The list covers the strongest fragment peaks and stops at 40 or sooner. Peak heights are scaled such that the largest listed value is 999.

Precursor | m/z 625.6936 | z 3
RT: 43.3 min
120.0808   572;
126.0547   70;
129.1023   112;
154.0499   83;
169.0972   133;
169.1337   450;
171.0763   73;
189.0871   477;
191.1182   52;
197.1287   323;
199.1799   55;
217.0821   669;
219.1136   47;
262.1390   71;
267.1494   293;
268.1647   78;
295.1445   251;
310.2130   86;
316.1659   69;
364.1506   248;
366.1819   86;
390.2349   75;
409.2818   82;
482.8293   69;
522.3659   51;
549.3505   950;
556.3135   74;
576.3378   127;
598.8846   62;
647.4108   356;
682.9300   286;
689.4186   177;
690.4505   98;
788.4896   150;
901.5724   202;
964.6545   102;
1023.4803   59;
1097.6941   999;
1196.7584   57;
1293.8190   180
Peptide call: SEFFAPVPVLVLSVKKD (confidence 99%)
Theoretical neutral mass: 1874.0553 Da | Bonds covered: 12 of 16 | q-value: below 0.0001
Peak identities:
120.0808	imm(F)
169.0972	AP internal
169.1337	PV-28 internal
189.0871	a2
191.1182	FA-28 internal
197.1287	PV internal
217.0821	b2
219.1136	FA internal
262.1390	y2
267.1494	FF-28 internal
268.1647	APV internal
295.1445	FF internal
310.2130	PVL internal
316.1659	FAP internal
364.1506	b3
366.1819	FFA internal
390.2349	y3
409.2818	VPVL internal
522.3659	PVLVL internal
549.3505	y10^2+
576.3378	y5
598.8846	y11^2+
647.4108	y12^2+
682.9300	y13^2+
689.4186	y6
788.4896	y7
901.5724	y8
1097.6941	y10
1196.7584	y11
1293.8190	y12

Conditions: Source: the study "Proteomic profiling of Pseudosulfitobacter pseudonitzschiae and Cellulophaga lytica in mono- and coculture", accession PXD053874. Species in the dataset: Cellulophaga lytica and Pseudosulfitobacter pseudonitzschiae. Sample details: material: cells from agar colonies; medium: RMAR agar (1.2% agar). Proteins were digested with trypsin. Instrument: Orbitrap Exploris 480; fragmentation: HCD.